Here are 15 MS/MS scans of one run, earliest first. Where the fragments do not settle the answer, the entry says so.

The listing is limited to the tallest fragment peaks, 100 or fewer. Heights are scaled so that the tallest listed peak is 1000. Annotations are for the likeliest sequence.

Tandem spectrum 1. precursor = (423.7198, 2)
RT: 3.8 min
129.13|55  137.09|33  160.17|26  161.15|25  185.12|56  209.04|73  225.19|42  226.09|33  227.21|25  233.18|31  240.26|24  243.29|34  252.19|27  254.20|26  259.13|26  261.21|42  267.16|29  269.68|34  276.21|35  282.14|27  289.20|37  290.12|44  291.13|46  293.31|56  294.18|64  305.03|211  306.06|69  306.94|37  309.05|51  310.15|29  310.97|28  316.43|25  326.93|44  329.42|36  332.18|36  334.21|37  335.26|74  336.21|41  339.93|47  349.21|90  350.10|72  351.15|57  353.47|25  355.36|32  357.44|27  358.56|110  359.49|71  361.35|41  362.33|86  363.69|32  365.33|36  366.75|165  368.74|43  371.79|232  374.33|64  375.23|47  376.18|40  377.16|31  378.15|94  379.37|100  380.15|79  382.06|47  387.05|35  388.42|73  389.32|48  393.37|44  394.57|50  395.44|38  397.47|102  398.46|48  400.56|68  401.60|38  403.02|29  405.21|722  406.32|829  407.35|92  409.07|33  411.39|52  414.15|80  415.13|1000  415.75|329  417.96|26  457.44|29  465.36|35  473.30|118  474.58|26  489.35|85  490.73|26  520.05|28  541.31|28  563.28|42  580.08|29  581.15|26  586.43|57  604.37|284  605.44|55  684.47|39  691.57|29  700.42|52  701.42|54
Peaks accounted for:
  225.19 b2-H2O
  261.21 y2
  366.75 y6 2+
  374.33 y3
  415.13 precursor-H2O 2+
  473.30 b4
  489.35 y4
  604.37 y5
  605.44 y5 isotope
  700.42 b6
Candidate: NKDDLNK (prob. 95%)

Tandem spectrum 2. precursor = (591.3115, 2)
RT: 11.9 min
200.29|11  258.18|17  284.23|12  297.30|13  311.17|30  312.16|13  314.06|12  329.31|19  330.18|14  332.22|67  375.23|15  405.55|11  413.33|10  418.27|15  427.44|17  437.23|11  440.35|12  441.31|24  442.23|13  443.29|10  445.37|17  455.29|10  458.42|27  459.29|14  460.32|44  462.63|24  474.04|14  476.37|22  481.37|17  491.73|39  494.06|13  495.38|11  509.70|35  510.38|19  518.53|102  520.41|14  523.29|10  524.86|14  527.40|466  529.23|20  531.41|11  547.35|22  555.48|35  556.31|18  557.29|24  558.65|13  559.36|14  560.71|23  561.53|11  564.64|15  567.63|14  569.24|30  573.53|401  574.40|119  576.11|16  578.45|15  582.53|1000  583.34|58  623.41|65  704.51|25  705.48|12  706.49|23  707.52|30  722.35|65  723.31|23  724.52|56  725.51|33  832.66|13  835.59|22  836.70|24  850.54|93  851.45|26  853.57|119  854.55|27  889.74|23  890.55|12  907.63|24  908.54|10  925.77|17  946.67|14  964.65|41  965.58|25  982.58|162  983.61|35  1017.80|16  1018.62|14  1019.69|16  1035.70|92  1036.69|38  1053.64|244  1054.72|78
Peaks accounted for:
  311.17 b3-H2O
  332.22 y3
  441.31 b4-NH3
  458.42 b4
  460.32 y4
  518.53 b9 2+ or y9-H2O 2+
  527.40 y9 2+
  582.53 precursor-H2O 2+
  623.41 y5
  704.51 b6-H2O
  706.49 y6-H2O
  707.52 y6-NH3
  722.35 b6
  723.31 b6 isotope
  724.52 y6
  725.51 y6 isotope
  835.59 y7-H2O
  850.54 b7
  851.45 b7 isotope
  853.57 y7
  854.55 y7 isotope
  907.63 b8
  908.54 b8 isotope
  964.65 y8-H2O
  982.58 y8
  983.61 y8 isotope
  1035.70 b9
  1053.64 y9
  1054.72 y9 isotope
Candidate: KAEETYKGQK (prob. 99%)

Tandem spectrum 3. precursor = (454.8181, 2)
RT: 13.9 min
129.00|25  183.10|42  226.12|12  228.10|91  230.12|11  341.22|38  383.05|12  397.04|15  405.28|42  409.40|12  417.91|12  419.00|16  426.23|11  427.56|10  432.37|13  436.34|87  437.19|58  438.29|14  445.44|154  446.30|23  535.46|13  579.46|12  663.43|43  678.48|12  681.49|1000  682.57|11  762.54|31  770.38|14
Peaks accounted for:
  129.00 y1-H2O
  228.10 b2
  405.28 y7 2+
  436.34 b4-NH3
  445.44 precursor-H2O 2+
  663.43 b6
  681.49 y6
  682.57 y6 isotope
  762.54 b7
Candidate: VKPKPIVK (prob. 95%)

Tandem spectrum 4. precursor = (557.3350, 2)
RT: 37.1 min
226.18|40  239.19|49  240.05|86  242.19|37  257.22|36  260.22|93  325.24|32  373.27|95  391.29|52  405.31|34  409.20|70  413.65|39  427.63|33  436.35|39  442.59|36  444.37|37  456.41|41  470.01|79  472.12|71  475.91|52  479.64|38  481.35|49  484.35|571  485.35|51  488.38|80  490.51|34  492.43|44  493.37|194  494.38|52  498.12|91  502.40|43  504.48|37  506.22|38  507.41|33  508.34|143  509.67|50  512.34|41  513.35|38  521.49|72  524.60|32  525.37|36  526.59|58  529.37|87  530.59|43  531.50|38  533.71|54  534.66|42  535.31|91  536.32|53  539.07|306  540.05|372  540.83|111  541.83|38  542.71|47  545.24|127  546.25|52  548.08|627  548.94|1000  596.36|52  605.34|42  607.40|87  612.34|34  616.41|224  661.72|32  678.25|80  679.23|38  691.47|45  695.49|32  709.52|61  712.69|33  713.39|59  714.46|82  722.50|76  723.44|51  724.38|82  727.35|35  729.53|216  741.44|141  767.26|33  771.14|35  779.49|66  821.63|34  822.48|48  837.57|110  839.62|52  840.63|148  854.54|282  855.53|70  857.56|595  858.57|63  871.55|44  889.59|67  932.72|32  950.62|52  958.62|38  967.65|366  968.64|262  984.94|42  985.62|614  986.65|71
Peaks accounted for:
  239.19 b2-H2O
  240.05 b2-NH3
  242.19 y2-H2O
  257.22 b2
  260.22 y2
  373.27 y3
  481.35 b4-NH3
  493.37 y8 2+
  502.40 y4
  548.08 precursor-H2O 2+
  612.34 b5
  616.41 y5
  724.38 b6-NH3
  729.53 y6
  741.44 b6
  837.57 b7-NH3
  854.54 b7
  855.53 b7 isotope
  857.56 y7
  858.57 y7 isotope
  950.62 b8-NH3
  967.65 b8
  968.64 b8 isotope
  985.62 y8
  986.65 y8 isotope
Candidate: KQQINEILK (prob. 99%)

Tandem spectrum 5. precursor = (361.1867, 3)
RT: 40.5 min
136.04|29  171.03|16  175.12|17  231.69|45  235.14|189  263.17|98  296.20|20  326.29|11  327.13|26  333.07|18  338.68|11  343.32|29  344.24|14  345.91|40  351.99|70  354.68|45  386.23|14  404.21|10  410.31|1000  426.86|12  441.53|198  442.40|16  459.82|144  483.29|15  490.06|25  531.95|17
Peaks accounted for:
  235.14 a2
  263.17 b2
  410.31 y7 2+
  459.82 y8 2+
  490.06 y4
Candidate: YVTLDVEDK (prob. 65%); another sequence or form (prob. 35%)

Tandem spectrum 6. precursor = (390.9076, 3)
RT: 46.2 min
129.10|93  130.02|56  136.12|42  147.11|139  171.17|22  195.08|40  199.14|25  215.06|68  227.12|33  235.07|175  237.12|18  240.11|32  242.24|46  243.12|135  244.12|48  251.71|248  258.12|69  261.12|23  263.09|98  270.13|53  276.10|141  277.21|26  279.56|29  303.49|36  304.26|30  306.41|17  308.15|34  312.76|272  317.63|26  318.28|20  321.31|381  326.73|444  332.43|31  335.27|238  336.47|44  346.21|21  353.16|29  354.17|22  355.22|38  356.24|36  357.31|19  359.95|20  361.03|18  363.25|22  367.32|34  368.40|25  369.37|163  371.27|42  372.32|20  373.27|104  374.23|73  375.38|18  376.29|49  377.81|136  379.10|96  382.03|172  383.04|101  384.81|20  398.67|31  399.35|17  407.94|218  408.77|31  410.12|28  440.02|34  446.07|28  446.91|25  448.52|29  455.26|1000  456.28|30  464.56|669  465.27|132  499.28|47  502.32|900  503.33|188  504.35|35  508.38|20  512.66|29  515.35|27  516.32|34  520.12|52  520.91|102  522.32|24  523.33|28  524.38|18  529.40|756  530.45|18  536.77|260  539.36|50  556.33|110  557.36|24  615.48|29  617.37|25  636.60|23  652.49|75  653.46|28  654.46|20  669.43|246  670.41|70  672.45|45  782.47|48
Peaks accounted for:
  129.10 y1-H2O
  147.11 y1
  242.24 b2
  251.71 y4 2+
  258.12 y2-H2O
  276.10 y2
  335.27 b6 2+
  465.27 y8 2+
  499.28 b4
  502.32 y4
  503.33 y4 isotope
  529.40 y9 2+
  556.33 b5
  557.36 b5 isotope
  615.48 y5
  669.43 b6
  670.41 b6 isotope
  672.45 y6
  782.47 b7
Candidate: LKEQGLIIEK (prob. 99%)

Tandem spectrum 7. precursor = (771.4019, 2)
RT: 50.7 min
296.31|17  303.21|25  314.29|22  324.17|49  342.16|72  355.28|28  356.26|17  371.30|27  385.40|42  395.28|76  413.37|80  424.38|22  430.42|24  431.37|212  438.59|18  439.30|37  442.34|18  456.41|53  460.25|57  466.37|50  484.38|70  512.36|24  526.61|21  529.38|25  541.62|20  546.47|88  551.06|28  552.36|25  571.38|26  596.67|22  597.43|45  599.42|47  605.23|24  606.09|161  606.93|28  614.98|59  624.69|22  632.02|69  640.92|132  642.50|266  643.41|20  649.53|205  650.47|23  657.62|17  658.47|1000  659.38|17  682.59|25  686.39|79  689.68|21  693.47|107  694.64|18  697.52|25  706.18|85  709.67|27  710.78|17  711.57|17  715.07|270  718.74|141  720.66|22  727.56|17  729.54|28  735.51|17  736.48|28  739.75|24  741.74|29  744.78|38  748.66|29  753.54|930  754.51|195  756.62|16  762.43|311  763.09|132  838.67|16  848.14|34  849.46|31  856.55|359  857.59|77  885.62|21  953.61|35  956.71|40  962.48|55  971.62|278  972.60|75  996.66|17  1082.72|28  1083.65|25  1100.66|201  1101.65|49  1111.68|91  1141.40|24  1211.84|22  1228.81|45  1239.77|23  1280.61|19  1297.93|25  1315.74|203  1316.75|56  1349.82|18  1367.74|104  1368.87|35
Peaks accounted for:
  296.31 b3-H2O
  303.21 y2
  314.29 b3
  413.37 y3-H2O
  424.38 b4-H2O
  431.37 y3
  442.34 b4
  529.38 y4-NH3
  546.47 y4
  571.38 b5
  606.09 y9-H2O 2+
  649.53 y10-H2O 2+
  658.47 y10 2+
  686.39 b6
  693.47 y5
  694.64 y5 isotope
  706.18 y11-H2O 2+
  715.07 y11 2+
  762.43 precursor-H2O 2+
  849.46 b7
  856.55 y6
  857.59 y6 isotope
  953.61 y7-H2O
  971.62 y7
  972.60 y7 isotope
  1100.66 y8
  1101.65 y8 isotope
  1111.68 b9
  1239.77 b10
  1315.74 y10
  1316.75 y10 isotope
  1367.74 b11
  1368.87 b11 isotope
Candidate: ILSQEDYFDKKR (prob. 99%)

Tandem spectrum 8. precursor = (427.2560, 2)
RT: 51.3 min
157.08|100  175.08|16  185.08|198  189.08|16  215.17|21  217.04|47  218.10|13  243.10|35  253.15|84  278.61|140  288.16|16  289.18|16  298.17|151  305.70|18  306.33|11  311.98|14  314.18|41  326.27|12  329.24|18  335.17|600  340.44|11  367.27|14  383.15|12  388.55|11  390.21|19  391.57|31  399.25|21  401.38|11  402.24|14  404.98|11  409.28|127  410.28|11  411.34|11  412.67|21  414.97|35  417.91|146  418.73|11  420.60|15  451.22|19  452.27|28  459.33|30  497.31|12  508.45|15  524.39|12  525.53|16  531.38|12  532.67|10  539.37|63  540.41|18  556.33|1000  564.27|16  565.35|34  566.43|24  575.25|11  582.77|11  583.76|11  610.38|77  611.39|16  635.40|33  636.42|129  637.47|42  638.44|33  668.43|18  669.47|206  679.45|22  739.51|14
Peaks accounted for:
  157.08 a2 or y1-H2O
  185.08 b2
  278.61 y4 2+
  298.17 b3
  335.17 y5 2+
  459.33 y3
  539.37 y4-NH3
  540.41 y4-NH3 isotope
  556.33 y4
  669.47 y5
  679.45 b6
Candidate: AILPFHR (prob. 99%)

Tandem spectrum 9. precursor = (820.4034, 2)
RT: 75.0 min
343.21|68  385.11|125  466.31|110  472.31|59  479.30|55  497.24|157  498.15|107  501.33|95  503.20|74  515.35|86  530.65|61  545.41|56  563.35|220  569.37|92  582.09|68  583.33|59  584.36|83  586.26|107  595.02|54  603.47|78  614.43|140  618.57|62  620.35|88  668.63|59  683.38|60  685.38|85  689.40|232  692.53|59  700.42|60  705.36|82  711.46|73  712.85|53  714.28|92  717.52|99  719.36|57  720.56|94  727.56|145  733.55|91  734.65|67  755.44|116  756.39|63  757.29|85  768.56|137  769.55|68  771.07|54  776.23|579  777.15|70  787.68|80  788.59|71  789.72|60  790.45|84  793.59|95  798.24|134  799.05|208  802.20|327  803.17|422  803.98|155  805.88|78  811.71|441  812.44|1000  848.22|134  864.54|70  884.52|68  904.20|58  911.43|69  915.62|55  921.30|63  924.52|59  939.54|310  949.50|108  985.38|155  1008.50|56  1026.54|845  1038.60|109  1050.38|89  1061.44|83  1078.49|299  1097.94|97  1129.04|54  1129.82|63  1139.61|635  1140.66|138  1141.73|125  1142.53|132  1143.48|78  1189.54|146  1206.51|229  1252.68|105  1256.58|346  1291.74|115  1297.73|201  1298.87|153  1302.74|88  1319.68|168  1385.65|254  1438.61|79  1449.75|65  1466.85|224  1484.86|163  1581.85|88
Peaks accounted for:
  501.33 b5
  503.20 y4
  614.43 b6
  683.38 b7-H2O
  689.40 y6
  771.07 y14 2+
  776.23 y7
  777.15 y7 isotope
  811.71 precursor-H2O 2+
  864.54 b8
  939.54 y8
  1026.54 y9
  1139.61 y10
  1140.66 y10 isotope
  1252.68 y11
Candidate: VAGC[Carbamidomethyl]IISYSGENELK (prob. 99%)

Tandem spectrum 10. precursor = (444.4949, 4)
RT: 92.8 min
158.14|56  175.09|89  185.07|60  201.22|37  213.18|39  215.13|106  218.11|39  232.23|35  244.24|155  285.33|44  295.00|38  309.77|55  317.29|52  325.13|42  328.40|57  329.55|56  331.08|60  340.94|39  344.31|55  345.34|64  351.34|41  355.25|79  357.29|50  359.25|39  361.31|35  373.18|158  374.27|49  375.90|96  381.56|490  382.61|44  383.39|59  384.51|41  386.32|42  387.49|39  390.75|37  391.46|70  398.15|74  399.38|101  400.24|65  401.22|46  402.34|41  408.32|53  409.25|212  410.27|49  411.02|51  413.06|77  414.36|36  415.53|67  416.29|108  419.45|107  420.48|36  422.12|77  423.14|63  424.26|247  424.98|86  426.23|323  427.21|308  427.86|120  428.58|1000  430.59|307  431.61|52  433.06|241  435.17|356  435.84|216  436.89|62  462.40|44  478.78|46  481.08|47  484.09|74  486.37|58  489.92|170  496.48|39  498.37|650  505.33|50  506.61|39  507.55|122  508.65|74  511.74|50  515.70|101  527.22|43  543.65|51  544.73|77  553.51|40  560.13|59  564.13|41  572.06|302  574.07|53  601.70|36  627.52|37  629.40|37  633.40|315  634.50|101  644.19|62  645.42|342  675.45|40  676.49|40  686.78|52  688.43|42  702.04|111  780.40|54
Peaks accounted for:
  244.24 y2
  285.33 b2
  373.18 y3
  374.27 y3 isotope
  399.38 b3
  430.59 b10 3+
  433.06 b7-H2O 2+
  486.37 y4
  498.37 b8 2+
  572.06 b9 2+
  633.40 y5
  634.50 y5 isotope
  645.42 b10 2+
  702.04 b11 2+
  780.40 y6
Candidate: KRNEILQLM[Oxidation]M[Oxidation]LEPK (prob. 98%)

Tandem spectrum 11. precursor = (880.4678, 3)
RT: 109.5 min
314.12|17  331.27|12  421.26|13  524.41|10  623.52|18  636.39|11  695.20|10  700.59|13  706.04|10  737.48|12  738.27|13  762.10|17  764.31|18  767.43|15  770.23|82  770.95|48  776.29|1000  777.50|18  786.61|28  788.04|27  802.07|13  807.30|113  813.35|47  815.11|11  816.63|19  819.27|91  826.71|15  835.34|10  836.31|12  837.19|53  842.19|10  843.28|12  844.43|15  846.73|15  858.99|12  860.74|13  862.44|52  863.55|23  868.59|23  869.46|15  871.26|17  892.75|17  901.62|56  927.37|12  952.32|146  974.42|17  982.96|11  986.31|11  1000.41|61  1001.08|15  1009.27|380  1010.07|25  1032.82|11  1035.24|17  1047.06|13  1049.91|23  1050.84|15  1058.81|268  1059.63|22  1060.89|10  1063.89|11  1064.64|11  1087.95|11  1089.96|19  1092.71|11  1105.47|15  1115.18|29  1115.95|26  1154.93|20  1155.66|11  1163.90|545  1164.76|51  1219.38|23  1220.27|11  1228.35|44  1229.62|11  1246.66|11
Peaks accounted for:
  770.23 y21-H2O 3+
  776.29 y21 3+
  786.61 y14 2+
  819.27 y22 3+
  901.62 y16 2+
  952.32 y17 2+
  1009.27 y18 2+
  1058.81 y19 2+
  1115.18 y20 2+
  1163.90 y21 2+
  1228.35 y22 2+
Candidate: LAEPIVNTETGEIVVEEGTVLDRR (prob. 99%)

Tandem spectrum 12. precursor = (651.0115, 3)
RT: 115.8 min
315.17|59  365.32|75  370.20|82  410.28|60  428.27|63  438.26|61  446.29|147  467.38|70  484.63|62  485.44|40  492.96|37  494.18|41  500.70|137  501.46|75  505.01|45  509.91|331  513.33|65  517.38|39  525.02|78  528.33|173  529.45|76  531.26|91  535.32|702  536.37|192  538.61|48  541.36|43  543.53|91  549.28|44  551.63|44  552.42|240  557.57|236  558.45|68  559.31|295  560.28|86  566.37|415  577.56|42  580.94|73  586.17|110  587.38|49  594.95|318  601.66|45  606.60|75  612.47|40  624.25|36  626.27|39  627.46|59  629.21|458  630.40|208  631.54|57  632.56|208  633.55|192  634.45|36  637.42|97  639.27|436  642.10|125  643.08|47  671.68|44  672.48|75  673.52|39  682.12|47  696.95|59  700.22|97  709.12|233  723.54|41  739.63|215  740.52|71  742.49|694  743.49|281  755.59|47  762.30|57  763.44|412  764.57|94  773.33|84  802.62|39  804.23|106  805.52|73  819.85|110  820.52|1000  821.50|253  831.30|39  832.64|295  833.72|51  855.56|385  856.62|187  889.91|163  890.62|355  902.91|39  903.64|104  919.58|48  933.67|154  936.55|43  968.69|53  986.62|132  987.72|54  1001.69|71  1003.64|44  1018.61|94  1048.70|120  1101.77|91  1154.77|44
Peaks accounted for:
  370.20 b3
  438.26 y4
  467.38 y9 2+
  509.91 b8 2+
  535.32 y5
  536.37 y5 isotope
  557.57 b9-H2O 2+
  566.37 b9 2+
  594.95 b10 2+
  627.46 b5
  709.12 b12 2+
  763.44 y7
  764.57 y7 isotope
  820.52 y8
  821.50 y8 isotope
  933.67 y9
  1018.61 b8
  1048.70 y10
Candidate: QKLQELYDLGIDPFGSK (prob. 99%)

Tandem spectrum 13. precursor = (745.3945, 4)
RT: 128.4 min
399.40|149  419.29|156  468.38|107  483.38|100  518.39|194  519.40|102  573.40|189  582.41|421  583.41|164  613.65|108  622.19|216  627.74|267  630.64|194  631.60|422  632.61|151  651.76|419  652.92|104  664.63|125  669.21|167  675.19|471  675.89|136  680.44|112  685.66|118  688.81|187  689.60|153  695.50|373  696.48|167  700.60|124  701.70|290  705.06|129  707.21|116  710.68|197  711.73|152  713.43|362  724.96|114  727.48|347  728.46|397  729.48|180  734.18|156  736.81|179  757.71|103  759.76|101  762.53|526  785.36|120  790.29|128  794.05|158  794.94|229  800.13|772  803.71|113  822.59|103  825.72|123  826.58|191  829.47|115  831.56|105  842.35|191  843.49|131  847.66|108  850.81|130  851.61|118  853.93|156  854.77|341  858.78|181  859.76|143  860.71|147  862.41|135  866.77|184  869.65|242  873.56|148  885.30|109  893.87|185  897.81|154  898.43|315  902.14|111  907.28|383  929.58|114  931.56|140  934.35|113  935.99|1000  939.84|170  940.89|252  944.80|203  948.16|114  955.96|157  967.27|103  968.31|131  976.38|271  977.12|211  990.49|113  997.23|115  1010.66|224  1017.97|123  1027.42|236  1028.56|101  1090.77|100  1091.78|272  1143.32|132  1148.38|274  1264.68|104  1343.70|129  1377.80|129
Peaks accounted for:
  419.29 y3
  582.41 y4
  583.41 y4 isotope
  631.60 y10 2+
  651.76 b17 3+
  675.19 b18 3+ or y11 2+
  695.50 y5
  696.48 y5 isotope
  713.43 b19 3+
  759.76 b13 2+
  762.53 b20 3+
  800.13 b21 3+
  842.35 y6
  843.49 y6 isotope
Candidate: VRQDKEPLKPNPDLSYAANFLYMLR (prob. 50%); VRQDKEPIKPNPDLSYAANFLYMLR (prob. 50%)
I/L variants: identical fragment masses.

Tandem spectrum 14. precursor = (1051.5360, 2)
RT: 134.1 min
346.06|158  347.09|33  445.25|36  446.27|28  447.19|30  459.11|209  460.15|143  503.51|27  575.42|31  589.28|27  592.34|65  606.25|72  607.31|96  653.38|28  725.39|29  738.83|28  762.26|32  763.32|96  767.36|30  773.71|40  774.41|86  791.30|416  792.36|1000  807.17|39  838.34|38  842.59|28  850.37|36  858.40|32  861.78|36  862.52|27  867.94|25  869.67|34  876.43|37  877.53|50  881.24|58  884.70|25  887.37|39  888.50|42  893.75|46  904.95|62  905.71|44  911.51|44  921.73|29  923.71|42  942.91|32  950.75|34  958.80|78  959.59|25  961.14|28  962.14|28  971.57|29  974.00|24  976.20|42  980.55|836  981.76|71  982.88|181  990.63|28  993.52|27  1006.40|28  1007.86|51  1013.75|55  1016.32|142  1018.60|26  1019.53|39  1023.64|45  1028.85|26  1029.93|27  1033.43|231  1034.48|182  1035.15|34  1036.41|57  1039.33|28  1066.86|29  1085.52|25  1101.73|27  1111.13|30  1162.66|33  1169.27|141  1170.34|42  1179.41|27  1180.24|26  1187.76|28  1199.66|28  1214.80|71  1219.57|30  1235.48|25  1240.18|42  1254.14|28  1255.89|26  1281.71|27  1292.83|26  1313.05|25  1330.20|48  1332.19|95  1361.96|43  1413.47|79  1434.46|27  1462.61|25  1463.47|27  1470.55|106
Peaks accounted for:
  460.15 b4 or y4
  607.31 y5
  774.41 y7-H2O
  792.36 y7
  1033.43 y9
  1034.48 y9 isotope
  1162.66 y10
  1179.41 b10-H2O
  1219.57 y11
Candidate: NDMVEFFGEKLQGFLVTK (prob. 95%)

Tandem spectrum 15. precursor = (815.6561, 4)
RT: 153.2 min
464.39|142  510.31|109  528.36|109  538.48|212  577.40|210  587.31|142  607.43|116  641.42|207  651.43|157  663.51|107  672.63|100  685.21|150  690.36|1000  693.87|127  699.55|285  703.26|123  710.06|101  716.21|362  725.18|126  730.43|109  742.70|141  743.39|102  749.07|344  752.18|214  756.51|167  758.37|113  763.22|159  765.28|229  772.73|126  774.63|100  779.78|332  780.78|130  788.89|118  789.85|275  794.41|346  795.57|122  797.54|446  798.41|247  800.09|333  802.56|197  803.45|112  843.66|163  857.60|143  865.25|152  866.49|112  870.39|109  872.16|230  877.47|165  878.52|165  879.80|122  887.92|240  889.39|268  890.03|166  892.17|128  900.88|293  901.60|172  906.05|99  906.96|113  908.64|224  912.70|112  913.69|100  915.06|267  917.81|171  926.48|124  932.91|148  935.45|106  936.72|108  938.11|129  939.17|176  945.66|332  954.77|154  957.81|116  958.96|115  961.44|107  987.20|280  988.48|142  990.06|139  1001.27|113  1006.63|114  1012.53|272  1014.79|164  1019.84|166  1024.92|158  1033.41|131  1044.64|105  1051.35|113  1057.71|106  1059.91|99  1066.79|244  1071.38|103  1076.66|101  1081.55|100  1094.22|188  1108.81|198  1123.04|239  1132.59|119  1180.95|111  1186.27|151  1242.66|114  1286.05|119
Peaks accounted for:
  464.39 y3
  577.40 y4
  690.36 y5
  716.21 y12 2+
  890.03 y15 2+
  915.06 b17 2+
  945.66 y16-H2O 2+
  990.06 y17 2+
Candidate: GLSATIEEFVYAAEYIASQGNQNIILC[Carbamidomethyl]ER (prob. 90%)

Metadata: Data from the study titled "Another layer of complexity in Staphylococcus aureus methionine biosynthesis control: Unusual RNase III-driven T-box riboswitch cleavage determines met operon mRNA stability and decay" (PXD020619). Taxon: Staphylococcus aureus subsp. aureus str. Newman. Proteins were digested with trypsin. Precursor fragmentation: CID. Fragment masses are of low resolution, good to about 0.5 m/z.